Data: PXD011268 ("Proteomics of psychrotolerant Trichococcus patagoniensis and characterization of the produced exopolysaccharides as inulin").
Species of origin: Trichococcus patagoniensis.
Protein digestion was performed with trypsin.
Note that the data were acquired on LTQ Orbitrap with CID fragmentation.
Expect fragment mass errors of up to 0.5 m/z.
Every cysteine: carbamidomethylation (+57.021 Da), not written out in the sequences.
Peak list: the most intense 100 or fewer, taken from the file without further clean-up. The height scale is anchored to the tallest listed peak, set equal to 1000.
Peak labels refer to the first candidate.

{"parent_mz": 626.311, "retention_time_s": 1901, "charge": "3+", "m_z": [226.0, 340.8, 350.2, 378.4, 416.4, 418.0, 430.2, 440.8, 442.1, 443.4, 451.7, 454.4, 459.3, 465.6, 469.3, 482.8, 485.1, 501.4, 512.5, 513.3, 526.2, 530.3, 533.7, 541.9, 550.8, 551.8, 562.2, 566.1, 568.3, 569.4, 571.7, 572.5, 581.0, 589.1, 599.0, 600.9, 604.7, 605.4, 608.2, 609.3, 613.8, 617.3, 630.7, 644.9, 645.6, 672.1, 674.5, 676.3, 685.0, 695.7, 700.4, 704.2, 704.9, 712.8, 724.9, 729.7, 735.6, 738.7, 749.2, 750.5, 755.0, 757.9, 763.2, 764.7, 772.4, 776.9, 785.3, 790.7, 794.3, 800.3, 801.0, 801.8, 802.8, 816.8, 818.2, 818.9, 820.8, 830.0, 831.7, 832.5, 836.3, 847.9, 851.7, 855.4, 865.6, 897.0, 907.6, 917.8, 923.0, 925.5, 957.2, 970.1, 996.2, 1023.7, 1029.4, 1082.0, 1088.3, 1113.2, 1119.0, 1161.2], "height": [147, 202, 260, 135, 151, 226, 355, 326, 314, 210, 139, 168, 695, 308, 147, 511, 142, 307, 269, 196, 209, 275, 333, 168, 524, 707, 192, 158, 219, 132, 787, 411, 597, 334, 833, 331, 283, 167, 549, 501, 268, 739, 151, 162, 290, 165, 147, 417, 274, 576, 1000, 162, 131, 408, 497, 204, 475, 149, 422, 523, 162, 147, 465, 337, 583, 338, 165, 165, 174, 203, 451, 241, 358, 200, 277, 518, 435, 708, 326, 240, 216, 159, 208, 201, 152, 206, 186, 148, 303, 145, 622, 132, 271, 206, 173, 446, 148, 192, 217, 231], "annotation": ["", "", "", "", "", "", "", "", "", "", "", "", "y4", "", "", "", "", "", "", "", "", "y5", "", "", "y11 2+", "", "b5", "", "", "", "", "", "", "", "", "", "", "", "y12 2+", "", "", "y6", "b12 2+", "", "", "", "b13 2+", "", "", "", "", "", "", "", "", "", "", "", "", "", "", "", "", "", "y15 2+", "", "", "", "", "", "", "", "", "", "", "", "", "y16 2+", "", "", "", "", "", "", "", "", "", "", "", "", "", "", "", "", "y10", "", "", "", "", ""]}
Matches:
  AFDPMTNAPSEVSAAQLK (0.99)
Molecular formula: C81H129N21O28S | Theoretical neutral mass: 1875.9037 Da | Matched intensity: 15% | Cleavages seen: 9 of 17 | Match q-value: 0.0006 | Taxon: Trichococcus patagoniensis | Measured neutral mass: 1875.911 Da